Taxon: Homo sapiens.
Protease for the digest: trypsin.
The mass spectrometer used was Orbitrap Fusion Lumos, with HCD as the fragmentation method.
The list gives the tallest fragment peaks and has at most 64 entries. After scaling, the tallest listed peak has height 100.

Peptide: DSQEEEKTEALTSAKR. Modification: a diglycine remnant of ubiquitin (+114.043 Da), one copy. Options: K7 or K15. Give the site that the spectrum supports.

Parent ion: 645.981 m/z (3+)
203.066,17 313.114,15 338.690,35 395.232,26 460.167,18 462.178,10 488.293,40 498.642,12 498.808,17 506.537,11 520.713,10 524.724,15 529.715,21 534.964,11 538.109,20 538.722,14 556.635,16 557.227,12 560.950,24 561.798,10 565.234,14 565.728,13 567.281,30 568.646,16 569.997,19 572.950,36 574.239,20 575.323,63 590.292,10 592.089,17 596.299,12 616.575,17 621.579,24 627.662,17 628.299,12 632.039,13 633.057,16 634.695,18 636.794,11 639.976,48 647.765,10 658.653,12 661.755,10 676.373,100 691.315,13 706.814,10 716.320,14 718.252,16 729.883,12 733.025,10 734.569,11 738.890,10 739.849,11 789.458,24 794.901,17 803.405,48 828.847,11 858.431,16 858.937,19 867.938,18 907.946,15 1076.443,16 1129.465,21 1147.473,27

ion(s): y3 at 488.293, y4 at 575.323 and y5 at 676.373 | fits: K15 | does not fit: K7. The peptide is DSQEEEKTEALTSAK(+114.04)R, with the modification on K15.

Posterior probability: 99%
Annotation:
488.293: y3
575.323: y4
676.373: y5
338.690: y5 2+
789.458: y6
395.232: y6 2+
738.890: y12 2+
803.405: y13 2+
203.066: b2
460.167: b4
718.252: b6
1076.443: b9
538.722: b9 2+
1147.473: b10
574.239: b10 2+
729.883: y12-H2O 2+
794.901: y13-NH3 2+
858.431: y14-H2O 2+
313.114: b3-H2O
529.715: b9-H2O 2+
1129.465: b10-H2O
565.234: b10-H2O 2+
565.728: b10-NH3 2+
639.976: precursor-H2O 3+
858.937: y14-H2O 2+ iso1